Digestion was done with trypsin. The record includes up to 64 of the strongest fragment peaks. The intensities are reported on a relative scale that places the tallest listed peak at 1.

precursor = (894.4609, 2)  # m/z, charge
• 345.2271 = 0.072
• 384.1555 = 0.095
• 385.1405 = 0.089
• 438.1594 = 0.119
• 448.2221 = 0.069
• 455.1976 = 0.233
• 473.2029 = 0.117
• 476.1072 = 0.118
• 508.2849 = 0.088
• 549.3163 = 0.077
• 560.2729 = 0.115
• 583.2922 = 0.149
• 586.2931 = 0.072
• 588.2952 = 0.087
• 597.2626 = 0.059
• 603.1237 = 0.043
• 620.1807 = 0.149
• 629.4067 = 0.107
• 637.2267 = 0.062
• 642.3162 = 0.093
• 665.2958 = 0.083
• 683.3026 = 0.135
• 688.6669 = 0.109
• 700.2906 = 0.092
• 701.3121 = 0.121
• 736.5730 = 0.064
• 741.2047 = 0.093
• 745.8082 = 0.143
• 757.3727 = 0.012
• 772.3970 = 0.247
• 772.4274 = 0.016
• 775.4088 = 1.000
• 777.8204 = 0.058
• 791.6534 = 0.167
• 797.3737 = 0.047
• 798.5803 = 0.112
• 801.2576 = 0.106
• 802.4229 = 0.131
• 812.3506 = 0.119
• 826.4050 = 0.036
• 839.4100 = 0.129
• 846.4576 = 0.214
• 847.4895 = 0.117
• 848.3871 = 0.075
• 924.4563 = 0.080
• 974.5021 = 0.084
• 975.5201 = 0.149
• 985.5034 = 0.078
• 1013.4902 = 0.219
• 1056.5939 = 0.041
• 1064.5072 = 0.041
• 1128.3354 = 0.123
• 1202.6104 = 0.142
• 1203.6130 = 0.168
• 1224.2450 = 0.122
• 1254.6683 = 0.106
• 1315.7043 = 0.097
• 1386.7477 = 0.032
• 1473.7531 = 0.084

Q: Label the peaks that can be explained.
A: 345.2271 -> y3, 384.1555 -> b4-H2O, 385.1405 -> b4-NH3, 455.1976 -> b5-H2O, 473.2029 -> b5, 549.3163 -> y5, 586.2931 -> b6, 683.3026 -> b7-H2O, 701.3121 -> b7, 775.4088 -> y7, 797.3737 -> b8-NH3, 846.4576 -> y8, 924.4563 -> b9-H2O, 974.5021 -> y9, 985.5034 -> a10, 1013.4902 -> b10, 1202.6104 -> y11, 1203.6130 -> y11 isotope, 1315.7043 -> y12, 1386.7477 -> y13, 1473.7531 -> y14

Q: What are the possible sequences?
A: GQESALDIQAPEGFAVR, probability 99%

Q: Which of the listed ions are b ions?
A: b5, b6, b7 and b10.